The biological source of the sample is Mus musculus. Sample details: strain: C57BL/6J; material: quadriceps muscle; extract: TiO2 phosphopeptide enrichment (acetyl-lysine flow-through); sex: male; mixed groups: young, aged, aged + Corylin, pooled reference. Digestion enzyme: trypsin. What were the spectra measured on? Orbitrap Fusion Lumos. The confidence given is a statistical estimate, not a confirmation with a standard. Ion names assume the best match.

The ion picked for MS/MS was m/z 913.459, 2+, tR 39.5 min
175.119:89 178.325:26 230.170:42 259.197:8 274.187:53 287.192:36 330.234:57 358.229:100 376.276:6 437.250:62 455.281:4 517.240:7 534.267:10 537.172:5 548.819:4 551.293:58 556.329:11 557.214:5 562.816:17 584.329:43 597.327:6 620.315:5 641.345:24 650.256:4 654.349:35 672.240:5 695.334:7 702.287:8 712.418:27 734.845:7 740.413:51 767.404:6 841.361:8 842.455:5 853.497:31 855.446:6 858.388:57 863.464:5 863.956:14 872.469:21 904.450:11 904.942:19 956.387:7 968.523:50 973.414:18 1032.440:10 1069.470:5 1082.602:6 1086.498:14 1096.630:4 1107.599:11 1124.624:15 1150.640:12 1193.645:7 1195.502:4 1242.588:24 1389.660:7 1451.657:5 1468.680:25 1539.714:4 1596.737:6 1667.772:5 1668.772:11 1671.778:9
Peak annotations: 175.119 = y1 +R, 274.187 = y2 +V, 437.250 = y3 +Y, 551.293 = y4 +N, 702.287 = y5 +C(+47.98), 858.388 = y6 +R, 973.414 = y7 +D, 1086.498 = y8 +I, 1242.588 = y10 +GV, 1468.680 = y12 +PE, 734.845 = y12 2+, 1539.714 = y13 +A, 287.192 = b1 +(+229.16)-G, 358.229 = b2 +A, 455.281 = b3 +P, 584.329 = b4 +E, 641.345 = b5 +G, 740.413 = b6 +V, 853.497 = b7 +I, 968.523 = b8 +D, 1124.624 = b9 +R, 562.816 = b9 2+, 1389.660 = b11 +C(+47.98)N, 695.334 = b11 2+, 534.267 = y4-NH3, 841.361 = y6-NH3, 956.387 = y7-NH3, 1069.470 = y8-NH3, 1451.657 = y12-NH3, 1107.599 = b9-NH3, 259.197 = a1, 330.234 = a2, 556.329 = a4, 712.418 = a6, 1096.630 = a9, 904.450 = p-H2O 2+, 904.942 = p-NH3 2+, 537.172 = internal-DRC(+47.98)N, 230.170 = tag ion
Call: (+229.16)-GAPEGVIDRC(+47.98)NYVR, fairly confident
PTMs: a TMT 6/10/11-plex tag on the N-terminus and trioxidation on C10 | Molecular formula: C73[13C]4H125N22[15N]O26S | Calculated monoisotopic mass: 1824.8991 Da | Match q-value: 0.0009 | Protein match: Sarcoplasmic/endoplasmic reticulum calcium ATPase 1 (Atp2a1, Q8R429) | Residues: 516-529 | Taxon: Mus musculus | Precursor neutral mass: 1824.903 Da | Order taken from the database: none